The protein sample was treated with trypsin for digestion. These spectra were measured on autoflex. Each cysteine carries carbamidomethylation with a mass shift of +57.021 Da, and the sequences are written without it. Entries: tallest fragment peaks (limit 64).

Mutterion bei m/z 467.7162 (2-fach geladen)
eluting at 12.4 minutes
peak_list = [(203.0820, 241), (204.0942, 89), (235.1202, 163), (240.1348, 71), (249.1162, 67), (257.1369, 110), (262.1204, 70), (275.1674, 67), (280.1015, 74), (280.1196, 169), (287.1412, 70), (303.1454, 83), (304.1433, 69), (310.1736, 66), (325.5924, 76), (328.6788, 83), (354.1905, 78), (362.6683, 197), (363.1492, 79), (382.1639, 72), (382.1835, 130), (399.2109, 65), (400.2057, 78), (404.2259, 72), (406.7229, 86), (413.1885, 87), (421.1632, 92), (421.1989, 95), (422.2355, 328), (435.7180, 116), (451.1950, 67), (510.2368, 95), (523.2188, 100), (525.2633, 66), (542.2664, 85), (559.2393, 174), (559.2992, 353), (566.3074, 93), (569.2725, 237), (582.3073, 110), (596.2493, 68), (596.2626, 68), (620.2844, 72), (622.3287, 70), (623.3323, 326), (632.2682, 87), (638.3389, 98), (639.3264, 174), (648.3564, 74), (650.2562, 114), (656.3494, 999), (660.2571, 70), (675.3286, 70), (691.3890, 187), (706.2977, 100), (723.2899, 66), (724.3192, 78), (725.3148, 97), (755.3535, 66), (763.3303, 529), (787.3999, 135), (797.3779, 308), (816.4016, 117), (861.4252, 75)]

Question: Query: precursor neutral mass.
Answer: 933.418 Da, from (m/z − 1.00728) × 2.

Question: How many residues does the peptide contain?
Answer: 7 amino acid residues.

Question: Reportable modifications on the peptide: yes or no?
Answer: Yes, namely oxidation on M1.

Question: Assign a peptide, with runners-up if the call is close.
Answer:
  M[+15.9949]MPHFQK: 90%
  MM[+15.9949]PHFQK: 10%

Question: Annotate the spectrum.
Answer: y2+ 275.1674, y5++ 328.6788, PHF internal 382.1835, y3-H2O+ 404.2259, HFQ internal 413.1885, y3+ 422.2355, precursor-CH4SO++ 435.7180, y4-NH3+ 542.2664, y4+ 559.2992, b5-CH4SO+ 596.2626, a5+ 632.2682, y5-NH3+ 639.3264, y5+ 656.3494, b5+ 660.2571, b6-CH4SO+ 724.3192, y6+ 787.3999

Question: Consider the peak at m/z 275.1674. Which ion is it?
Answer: The signal at m/z 275.1674 corresponds to y2+, namely the last 2 residues (QK), charge 1+.